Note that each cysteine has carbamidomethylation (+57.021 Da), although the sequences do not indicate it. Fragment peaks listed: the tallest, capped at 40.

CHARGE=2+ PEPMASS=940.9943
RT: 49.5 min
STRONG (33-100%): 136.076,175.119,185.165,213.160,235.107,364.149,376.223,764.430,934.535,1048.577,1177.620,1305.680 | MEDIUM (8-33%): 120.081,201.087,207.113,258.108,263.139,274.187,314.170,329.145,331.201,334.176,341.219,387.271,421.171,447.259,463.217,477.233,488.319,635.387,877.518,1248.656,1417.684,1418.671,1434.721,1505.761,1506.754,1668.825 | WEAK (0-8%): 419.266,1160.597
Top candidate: LVYAEGAENGLEFTIVR
How sure: almost certain, 99%
Next best: nothing close
Modified residues: none
Chemical formula: C85H133N21O27
Theoretical neutral mass: 1879.9680 Da
Precursor mass error: +3.2 ppm
Explained intensity: 94%
Residues whose order the peaks leave open: L1-V2
Labelled peaks:
* 213.160 = b2+
* 136.076 = Y immonium
* 185.165 = a2+
* 1305.680 = y12+
* 376.223 = b3+
* 235.107 = internal YA
* 934.535 = y8+
* 1048.577 = y9+
* 1177.620 = y10+
* 175.119 = y1+
* 764.430 = y6+
* 364.149 = internal YAE
* 635.387 = y5+
* 1434.721 = y13+
* 207.113 = internal YA-CO
* 274.187 = y2+
* 488.319 = y4+
* 1506.754 = y14+ isotope
* 1505.761 = y14+
* 447.259 = b4+
* 1248.656 = y11+
* 258.108 = internal AEG
* 387.271 = y3+
* 120.081 = F immonium
* 201.087 = internal AE
* 877.518 = y7+
* 334.176 = internal VYA
* 263.139 = internal VY
* 1668.825 = y15+
* 1417.684 = y13-NH3+
* 421.171 = internal YAEG
* 329.145 = internal AEGA
* 463.217 = internal VYAE
* 1160.597 = y10-NH3+
* 419.266 = a4+

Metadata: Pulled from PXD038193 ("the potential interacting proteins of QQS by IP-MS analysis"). Sampled organism(s): Arabidopsis thaliana. Sample conditions: material: anthers; time: flower stage 12-15; genotype: wild type; extract: anti-FLAG immunoprecipitation. Digestion: trypsin. Instrument used: LTQ. Fragmentation used: HCD.